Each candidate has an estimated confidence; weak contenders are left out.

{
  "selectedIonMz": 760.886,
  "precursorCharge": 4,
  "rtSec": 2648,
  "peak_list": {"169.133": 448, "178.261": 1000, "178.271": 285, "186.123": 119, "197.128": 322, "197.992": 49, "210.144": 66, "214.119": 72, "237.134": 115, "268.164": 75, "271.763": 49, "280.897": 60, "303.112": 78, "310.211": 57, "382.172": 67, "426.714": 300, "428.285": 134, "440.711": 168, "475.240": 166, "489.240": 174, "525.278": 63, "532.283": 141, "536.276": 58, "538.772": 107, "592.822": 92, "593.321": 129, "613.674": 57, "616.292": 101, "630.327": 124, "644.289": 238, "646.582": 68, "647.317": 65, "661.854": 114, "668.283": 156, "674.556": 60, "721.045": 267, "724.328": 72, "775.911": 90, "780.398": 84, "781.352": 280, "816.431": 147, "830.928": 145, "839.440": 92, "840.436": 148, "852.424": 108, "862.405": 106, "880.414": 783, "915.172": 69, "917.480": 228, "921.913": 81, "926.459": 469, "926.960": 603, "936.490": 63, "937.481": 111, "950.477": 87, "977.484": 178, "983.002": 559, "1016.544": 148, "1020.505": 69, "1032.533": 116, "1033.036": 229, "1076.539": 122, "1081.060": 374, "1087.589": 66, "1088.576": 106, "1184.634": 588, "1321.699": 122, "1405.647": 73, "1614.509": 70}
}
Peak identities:
mz,ion
532.28,y4
816.43,y7
917.48,y8
1016.54,y9
1087.59,y10
1184.63,y11
592.82,y11 2+
1321.70,y12
839.44,y15 2+
926.46,y16 2+
983.00,y17 2+
1032.53,y18 2+
1081.06,y19 2+
721.05,y19 3+
237.13,b2
724.33,b6
781.35,b7
880.41,b8
440.71,b8 2+
489.24,b9 2+
1076.54,b10
538.77,b10 2+
830.93,y15-NH3 2+
382.17,b7-H2O 2+
862.41,b8-H2O
852.42,a8
169.13,int VP-CO
197.13,int VP
268.16,int PAV
303.11,int C[+71.0371]Q
310.21,int PVI
593.32,y11 2+ 13C
926.96,y16 2+ 13C
1033.04,y18 2+ 13C
Plausible peptides: {"VHKEDDGVPVIC[+71.0371]QVEHPAVTGNLQTQR": "90%"}
Modified residues: propionamide on C12 | Chemical formula: C129H210N40O43S | Calculated monoisotopic mass: 3039.5196 Da | Intensity explained: 62% | Cleavages seen: 15 of 26 | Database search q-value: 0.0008 | From protein: Cell adhesion molecule 1 (CADM1, A0A2I3N7R7) | Position in protein: 212-238 | Observed mass: 3039.515 Da | Order taken from the database: V1-H2, K3-D6, Q13-E15, G21-L23, Q24-R27

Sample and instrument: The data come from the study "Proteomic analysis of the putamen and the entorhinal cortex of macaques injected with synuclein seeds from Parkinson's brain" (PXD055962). Experimental condition: organism: Papio (baboon). Enzyme: trypsin. The peptide ions were fragmented by HCD; the mass spectrometer was Orbitrap Fusion Lumos.